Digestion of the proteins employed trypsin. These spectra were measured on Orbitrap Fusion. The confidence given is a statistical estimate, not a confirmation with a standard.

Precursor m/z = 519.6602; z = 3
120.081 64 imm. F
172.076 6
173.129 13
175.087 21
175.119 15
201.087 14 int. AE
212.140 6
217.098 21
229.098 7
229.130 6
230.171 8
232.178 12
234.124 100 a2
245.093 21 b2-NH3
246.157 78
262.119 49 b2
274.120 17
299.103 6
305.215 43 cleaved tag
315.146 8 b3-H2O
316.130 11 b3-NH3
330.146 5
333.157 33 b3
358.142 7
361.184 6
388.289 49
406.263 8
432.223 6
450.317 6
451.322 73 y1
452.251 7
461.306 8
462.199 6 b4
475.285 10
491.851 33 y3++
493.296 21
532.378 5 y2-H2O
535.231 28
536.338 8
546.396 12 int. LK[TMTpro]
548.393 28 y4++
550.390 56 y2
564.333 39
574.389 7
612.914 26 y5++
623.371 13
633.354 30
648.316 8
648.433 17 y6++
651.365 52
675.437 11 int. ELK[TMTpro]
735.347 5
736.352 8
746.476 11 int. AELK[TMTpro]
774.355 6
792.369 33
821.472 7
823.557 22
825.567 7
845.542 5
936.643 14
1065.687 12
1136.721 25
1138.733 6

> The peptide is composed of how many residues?
8 residues long.

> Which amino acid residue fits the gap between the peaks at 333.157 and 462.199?
It works out to 129.042, which fits glutamate (E) (residue mass 129.043).

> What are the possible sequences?
* NFAELK[TMTpro]VK[TMTpro], probability 99%

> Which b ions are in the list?
b2, b3 and b4.

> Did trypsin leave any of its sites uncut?
1 (after K6).

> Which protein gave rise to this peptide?
Large ribosomal subunit protein uL30 (Rpl7, P14148), residues 46 to 53.